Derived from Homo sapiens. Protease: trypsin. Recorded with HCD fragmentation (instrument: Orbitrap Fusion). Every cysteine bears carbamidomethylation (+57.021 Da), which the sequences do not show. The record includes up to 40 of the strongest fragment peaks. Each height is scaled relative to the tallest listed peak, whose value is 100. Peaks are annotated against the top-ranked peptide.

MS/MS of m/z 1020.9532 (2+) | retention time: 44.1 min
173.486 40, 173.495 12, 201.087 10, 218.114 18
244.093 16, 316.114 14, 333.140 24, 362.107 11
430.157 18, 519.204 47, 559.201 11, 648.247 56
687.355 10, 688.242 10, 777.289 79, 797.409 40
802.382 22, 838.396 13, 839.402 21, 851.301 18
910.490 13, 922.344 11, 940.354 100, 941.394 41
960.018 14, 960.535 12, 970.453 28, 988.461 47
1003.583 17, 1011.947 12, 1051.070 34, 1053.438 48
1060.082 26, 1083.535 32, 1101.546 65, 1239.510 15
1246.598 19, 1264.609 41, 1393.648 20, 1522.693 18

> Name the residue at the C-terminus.
Alanine, A.

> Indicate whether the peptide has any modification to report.
The answer is no.

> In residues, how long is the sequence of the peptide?
17 amino acid residues.

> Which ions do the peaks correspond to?
201.087: y2-NH3, 218.114: y2, 244.093: internal-DQ, 316.114: y3-NH3, 333.140: y3, 430.157: internal-GEDQ, 519.204: y5, 648.247: y6, 687.355: b6, 777.289: y7, 802.382: b7, 922.344: y8-H2O, 940.354: y8, 970.453: b8-H2O, 988.461: b8, 1011.947: precursor-H2O(2+), 1053.438: y9, 1083.535: b9-H2O, 1101.546: b9, 1239.510: y10, 1246.598: b10-H2O, 1264.609: b10, 1393.648: b11, 1522.693: b12

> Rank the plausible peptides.
LLTETEDWLYEEGEDQA
Certainty: confident, 99%
Alternative assignments: none

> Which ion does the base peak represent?
m/z 940.354 is y8: the last 8 residues (YEEGEDQA), charge 1+.